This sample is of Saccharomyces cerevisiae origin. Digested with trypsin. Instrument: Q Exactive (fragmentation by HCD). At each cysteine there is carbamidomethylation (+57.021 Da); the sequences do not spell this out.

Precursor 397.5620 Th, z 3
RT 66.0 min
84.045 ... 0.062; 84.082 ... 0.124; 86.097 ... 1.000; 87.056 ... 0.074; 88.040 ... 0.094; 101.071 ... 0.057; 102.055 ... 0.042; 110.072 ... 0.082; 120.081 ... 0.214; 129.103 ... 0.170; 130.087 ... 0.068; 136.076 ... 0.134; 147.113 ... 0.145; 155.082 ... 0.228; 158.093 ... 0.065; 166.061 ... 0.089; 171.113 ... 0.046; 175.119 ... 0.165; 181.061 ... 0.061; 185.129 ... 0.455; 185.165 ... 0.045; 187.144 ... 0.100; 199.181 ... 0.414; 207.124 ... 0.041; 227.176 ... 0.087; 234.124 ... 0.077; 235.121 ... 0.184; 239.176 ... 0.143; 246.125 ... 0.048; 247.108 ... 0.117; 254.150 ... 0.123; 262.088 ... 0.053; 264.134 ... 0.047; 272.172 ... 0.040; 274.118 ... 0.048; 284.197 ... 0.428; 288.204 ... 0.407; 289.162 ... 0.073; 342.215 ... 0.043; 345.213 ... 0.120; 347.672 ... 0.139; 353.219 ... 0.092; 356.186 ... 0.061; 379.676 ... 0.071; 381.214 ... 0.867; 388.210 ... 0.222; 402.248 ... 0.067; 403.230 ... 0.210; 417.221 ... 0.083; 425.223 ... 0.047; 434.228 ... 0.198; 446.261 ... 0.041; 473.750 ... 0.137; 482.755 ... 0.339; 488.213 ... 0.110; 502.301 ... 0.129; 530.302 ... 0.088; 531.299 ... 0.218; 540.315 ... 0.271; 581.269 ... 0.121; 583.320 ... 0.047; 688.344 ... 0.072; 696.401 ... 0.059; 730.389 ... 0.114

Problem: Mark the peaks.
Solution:
* 147.11 = y1 +K
* 345.21 = y3 +PT
* 446.26 = y4 +T
* 583.32 = y5 +H
* 730.39 = y6 +F
* 434.23 = y7 2+ +H
* 482.76 = y8 2+ +P
* 227.18 = b2 +II
* 129.10 = y1-H2O
* 130.09 = y1-NH3
* 425.22 = y7-H2O 2+
* 473.75 = y8-H2O 2+
* 199.18 = a2
* 84.08 = immonium K-NH3
* 86.10 = immonium L/I
* 110.07 = immonium H
* 120.08 = immonium F

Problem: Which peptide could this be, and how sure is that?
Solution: IIPHFHTPTK
Confidence in the match: 99%

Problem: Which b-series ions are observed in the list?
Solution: b2.

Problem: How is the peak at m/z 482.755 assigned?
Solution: Ion y8 2+ is the peak at m/z 482.755: the last 8 residues (PHFHTPTK), charge 2+.

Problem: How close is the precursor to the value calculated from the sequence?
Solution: Calculation gives m/z 397.5609, hence an error of +2.8 ppm.

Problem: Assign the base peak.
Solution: m/z 86.097 is due to immonium L/I, that is, the immonium ion of leucine or isoleucine.